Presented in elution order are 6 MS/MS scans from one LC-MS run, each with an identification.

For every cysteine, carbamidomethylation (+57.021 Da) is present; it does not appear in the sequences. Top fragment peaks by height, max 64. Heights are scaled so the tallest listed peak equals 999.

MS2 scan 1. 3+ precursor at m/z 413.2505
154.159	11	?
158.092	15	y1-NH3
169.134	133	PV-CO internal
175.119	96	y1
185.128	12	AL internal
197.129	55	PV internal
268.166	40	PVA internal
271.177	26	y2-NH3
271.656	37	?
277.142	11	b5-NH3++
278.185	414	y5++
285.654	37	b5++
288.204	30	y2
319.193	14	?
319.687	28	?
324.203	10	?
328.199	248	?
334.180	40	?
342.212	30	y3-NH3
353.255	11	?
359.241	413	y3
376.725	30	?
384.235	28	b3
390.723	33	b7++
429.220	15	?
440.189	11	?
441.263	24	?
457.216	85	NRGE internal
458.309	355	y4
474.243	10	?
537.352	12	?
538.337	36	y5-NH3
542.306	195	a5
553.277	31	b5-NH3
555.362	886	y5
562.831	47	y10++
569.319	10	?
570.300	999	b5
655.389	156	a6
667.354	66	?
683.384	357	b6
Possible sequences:
  LNRGEIPVALR	99%
Error: -0.5 ppm; Matched intensity: 89%; Protein match: Putative peptidase (FEAC_01050, A0A0D8FXW7); Order taken from the database: N2-R3, G4-E5

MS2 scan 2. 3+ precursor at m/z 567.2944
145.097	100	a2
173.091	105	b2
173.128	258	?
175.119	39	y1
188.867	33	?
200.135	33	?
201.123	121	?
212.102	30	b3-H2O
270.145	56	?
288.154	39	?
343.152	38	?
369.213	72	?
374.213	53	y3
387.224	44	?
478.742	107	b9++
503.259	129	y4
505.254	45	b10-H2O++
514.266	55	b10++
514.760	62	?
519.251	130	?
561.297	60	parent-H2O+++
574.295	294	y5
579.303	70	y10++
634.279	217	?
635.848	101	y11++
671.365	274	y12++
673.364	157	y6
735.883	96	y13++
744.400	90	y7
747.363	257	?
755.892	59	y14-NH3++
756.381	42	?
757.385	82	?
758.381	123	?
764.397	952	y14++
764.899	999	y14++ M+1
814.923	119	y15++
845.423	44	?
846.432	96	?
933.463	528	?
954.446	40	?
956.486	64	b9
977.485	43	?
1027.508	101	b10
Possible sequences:
  ATGEALRQEAVAEAQR	99%
Error: -2.1 ppm; Matched intensity: 64%; Protein match: ATP synthase subunit b (atpF, A0A0D8FWR0); Order taken from the database: R7-E9, A14-Q15

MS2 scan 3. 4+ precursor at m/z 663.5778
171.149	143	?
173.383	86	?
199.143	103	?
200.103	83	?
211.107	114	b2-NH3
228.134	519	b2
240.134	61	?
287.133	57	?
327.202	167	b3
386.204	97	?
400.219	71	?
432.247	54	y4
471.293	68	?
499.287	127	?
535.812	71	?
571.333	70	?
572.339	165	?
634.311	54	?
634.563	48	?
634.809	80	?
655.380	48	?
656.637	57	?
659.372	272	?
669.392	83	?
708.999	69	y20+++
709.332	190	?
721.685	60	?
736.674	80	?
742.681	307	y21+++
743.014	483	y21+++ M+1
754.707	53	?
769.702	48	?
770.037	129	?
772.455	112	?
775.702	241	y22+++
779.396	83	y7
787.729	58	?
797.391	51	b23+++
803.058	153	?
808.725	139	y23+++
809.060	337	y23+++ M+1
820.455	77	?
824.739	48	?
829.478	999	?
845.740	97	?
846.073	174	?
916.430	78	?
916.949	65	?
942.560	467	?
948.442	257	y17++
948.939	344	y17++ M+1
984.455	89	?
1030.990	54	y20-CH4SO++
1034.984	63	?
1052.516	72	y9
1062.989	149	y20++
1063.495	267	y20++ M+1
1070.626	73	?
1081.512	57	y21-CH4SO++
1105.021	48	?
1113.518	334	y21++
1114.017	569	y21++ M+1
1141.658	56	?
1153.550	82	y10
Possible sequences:
  VQVVTGTAPHGQGHETSWSM[Oxidation]IVADK	90%
Error: +0.4 ppm; Matched intensity: 48%; Protein match: Carbon monoxide dehydrogenase large chain (cutL1, A0A0D8FW69); Order taken from the database: V1-Q2, G6-A8, P9-E15, S17-W18, S19-I21, V22-A23, D24-K25
Probable second peptide in the scan: VSAQLGLSPQTVK, 2+, precursor 664.38. Ions: b4 386.20, b5 499.29, y5 572.34, y6 659.37, b7 669.39, y7 772.46, y8 829.48, y9 942.56, y10 1070.63, y11 1141.66

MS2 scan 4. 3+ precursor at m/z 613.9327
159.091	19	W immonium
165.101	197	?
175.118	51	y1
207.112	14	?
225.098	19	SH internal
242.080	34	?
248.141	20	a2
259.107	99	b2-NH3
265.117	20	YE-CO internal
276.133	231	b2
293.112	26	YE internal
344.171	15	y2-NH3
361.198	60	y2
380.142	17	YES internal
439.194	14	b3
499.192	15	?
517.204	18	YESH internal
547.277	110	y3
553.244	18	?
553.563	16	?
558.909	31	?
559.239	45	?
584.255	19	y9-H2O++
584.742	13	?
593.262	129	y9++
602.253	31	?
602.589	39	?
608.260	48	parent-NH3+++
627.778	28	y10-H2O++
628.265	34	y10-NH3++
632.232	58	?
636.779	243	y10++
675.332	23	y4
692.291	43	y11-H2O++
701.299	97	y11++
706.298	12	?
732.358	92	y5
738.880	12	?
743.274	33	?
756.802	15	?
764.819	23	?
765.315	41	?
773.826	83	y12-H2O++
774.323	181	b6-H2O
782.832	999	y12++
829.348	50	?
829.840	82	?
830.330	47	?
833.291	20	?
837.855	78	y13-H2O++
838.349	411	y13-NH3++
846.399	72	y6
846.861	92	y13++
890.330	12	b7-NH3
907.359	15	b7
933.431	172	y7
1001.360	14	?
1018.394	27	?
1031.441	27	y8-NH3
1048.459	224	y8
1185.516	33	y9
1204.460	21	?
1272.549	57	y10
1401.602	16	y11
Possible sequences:
  FQYESHDSNGQWWR	99%
Error: +0.1 ppm; Matched intensity: 81%; Protein match: SnoaL-like domain protein (FEAC_10700, A0A0D8FV33); Order taken from the database: none

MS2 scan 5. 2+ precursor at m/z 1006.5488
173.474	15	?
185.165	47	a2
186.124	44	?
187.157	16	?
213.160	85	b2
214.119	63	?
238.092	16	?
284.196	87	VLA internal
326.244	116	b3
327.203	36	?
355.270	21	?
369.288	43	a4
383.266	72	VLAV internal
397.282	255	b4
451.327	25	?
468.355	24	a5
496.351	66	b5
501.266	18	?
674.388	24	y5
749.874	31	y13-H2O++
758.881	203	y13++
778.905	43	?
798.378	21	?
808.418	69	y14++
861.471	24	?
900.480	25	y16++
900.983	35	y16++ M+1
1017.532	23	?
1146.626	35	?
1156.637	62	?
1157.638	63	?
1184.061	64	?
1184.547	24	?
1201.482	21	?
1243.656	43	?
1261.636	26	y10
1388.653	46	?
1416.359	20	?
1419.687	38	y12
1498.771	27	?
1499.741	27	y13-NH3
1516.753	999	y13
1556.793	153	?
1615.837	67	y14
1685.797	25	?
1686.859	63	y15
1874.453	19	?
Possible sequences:
  LVLAVPSADETLEEELRK	90%
Error: -0.3 ppm; Matched intensity: 71%; Protein match: Prolyl tripeptidyl peptidase (ptpA2, A0A0D8FVB9); Order taken from the database: L1-V2, S7-A8, D9-E13, E14-K18

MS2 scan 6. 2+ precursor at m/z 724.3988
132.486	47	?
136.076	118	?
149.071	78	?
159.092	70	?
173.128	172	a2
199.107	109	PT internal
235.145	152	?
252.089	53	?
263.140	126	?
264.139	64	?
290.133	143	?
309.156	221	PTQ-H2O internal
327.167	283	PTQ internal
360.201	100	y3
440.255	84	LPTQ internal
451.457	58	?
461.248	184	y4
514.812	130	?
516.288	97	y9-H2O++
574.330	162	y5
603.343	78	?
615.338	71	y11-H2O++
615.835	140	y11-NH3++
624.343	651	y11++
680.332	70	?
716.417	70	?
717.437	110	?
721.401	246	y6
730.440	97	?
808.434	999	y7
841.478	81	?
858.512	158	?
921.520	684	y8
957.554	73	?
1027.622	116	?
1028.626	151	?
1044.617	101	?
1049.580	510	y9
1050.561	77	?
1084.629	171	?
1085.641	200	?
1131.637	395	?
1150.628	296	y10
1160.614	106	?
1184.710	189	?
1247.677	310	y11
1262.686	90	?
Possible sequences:
  SLPTQISFLTGQR	99%
Error: -0.0 ppm; Matched intensity: 61%; Protein match: Aerobic cobaltochelatase subunit CobN (cobN, A0A0D8FQX3); Order taken from the database: S1-L2, G11-R13

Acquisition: The specimen is from Ferrimicrobium acidiphilum DSM 19497. Cells lysed in 1% SDS with sonication, reduced with TCEP, alkylated with iodoacetamide, chloroform-methanol precipitated, trypsin digested, SepPak cleaned, basic reverse phase fractionated into 12 fractions; nano C18 LC on Orbitrap Fusion, DDA HCD. Protein digestion was performed with trypsin. Precursors were fragmented using HCD; instrument: Orbitrap Fusion.